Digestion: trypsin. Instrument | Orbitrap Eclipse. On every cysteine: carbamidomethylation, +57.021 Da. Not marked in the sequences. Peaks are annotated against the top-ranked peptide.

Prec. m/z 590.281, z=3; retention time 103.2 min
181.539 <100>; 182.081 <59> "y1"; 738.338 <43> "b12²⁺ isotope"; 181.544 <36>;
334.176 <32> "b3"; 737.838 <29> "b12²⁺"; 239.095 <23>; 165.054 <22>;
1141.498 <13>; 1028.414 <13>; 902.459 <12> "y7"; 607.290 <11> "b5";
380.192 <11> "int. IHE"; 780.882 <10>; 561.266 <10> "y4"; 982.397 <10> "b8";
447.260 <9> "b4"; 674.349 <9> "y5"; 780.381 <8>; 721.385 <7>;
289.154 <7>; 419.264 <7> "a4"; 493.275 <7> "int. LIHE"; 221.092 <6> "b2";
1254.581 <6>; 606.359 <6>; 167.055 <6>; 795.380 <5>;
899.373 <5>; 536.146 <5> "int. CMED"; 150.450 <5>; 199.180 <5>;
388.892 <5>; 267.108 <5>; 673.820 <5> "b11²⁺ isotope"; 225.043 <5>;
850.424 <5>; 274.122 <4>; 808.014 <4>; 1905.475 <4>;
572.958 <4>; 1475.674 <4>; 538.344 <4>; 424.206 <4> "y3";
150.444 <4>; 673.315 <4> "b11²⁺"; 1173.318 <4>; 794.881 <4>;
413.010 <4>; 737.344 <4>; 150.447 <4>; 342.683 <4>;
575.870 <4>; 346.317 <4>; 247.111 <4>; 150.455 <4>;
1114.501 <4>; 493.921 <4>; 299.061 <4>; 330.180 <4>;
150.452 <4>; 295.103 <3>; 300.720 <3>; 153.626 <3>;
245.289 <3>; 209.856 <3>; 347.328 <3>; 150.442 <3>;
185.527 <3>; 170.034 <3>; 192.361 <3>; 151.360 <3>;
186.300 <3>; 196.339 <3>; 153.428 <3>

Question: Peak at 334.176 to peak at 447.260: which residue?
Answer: Observed 113.084, residue mass 113.084, matched to leucine or isoleucine (L/I).

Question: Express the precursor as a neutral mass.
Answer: 1767.821 Da, which is the difference m/z − 1.00728 multiplied by 3.

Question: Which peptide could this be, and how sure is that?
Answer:
  YGIICMEDLIHEIY (confidence 99%)

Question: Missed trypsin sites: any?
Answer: None were missed.

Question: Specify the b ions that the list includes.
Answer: b2, b3, b4, b5, b8, b11 and b12.

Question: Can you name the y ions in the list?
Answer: y1, y3, y4, y5 and y7.

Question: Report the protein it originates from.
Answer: Large ribosomal subunit protein uL30 (RPL7, P18124), residues 182 to 195.